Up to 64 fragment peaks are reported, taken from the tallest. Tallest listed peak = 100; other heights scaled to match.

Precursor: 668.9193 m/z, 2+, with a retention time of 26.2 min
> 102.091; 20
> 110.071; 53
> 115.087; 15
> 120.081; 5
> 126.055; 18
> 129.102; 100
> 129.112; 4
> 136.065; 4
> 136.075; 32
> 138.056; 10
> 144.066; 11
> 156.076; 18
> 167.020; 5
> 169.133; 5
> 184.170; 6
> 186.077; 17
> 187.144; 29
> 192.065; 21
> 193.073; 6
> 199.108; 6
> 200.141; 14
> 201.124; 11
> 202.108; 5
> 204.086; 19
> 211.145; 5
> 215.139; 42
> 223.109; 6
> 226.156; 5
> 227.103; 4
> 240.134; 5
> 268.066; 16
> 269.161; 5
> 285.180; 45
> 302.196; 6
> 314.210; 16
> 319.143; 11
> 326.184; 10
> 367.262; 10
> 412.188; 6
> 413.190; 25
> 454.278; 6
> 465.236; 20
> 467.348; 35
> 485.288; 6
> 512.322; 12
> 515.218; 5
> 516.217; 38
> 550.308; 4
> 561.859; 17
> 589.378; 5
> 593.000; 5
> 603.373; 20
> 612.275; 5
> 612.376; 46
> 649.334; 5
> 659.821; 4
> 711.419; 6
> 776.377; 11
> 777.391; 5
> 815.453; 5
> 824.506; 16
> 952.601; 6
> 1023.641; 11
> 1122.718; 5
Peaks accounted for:
269.161 y2
326.184 y3
454.278 y4
711.419 y6
824.506 y7
952.601 y8
1023.641 y9
512.322 y9++
1122.718 y10
561.859 y10++
215.139 b2
314.210 b3
603.373 b11++
187.144 a2
110.071 immonium H
Leading candidate: TLVAKLKEKGHI
Probability correct: 0.99
Molecular formula: C61H109N17O16 | Calculated mass: 1335.8238 Da | Error: +0.2 ppm | Share of listed intensity explained: 27% | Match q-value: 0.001 | Protein match: Electron transfer flavoprotein subunit beta (LOC103518880, A0A1S4EMQ4) | Position in protein: 92-103 | Taxon: Diaphorina citri | Residues whose order the peaks leave open: T1-L2, K7-E8

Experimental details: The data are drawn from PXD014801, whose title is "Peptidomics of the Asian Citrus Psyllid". Organism(s): Diaphorina citri. No protease digestion was performed before the peptides were measured. The mass spectrometer used for acquisition was Orbitrap Fusion Lumos.